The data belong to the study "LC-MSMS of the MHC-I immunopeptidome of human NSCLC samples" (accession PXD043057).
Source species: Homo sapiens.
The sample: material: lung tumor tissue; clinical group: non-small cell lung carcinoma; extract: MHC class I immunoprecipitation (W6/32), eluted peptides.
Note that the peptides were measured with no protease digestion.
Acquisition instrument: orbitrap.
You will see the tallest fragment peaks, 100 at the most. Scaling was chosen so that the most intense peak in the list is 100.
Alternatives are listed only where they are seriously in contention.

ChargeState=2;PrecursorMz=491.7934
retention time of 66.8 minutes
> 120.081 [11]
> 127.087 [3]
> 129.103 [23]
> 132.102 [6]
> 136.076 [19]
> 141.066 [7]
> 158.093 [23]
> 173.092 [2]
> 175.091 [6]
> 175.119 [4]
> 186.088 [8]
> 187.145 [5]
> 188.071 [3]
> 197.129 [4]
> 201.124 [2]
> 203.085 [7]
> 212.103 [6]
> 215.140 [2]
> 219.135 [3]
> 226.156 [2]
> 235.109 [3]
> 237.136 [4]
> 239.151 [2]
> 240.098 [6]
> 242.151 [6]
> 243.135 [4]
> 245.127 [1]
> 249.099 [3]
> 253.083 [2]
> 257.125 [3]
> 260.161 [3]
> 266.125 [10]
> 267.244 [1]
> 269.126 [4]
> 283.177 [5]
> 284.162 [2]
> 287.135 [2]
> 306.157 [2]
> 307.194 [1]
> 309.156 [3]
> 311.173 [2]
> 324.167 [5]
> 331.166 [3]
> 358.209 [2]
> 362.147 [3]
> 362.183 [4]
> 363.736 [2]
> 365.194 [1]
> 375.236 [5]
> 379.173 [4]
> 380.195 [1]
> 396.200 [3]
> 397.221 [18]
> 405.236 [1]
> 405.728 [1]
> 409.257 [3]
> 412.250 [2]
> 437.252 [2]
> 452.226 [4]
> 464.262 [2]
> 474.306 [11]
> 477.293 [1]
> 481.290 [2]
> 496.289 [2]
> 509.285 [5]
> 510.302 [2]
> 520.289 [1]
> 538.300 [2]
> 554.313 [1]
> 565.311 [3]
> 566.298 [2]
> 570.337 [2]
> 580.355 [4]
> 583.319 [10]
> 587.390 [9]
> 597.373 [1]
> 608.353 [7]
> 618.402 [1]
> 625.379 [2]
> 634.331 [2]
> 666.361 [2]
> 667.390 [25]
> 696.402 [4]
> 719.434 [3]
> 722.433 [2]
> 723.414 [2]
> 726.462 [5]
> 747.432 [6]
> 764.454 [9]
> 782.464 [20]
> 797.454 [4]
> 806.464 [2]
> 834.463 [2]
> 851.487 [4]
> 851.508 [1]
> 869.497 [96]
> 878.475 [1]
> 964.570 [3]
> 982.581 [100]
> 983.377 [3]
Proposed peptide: [Gln->pyro-Glu]-QQRLVRSL, fairly confident, 90%
Elemental formula: C42H75N15O12 | Mass error: +0.3 ppm | Backbone bonds with an ion: 6 of 7 | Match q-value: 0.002 | Species: Homo sapiens | Measured neutral mass: 981.572 Da | Order not shown by the fragments: Q1-Q2
Interpreted peaks:
m/z 132.102: y1
m/z 219.135: y2
m/z 375.236: y3
m/z 474.306: y4
m/z 587.390: y5
m/z 240.098: b2
m/z 396.200: b3
m/z 509.285: b4
m/z 608.353: b5
m/z 764.454: b6
m/z 851.487: b7
m/z 201.124: y2-H2O
m/z 358.209: y3-NH3
m/z 726.462: y6-NH3
m/z 363.736: y6-NH3++
m/z 379.173: b3-NH3
m/z 747.432: b6-NH3
m/z 834.463: b7-NH3
m/z 212.103: a2
m/z 481.290: a4
m/z 580.355: a5
m/z 982.581: prec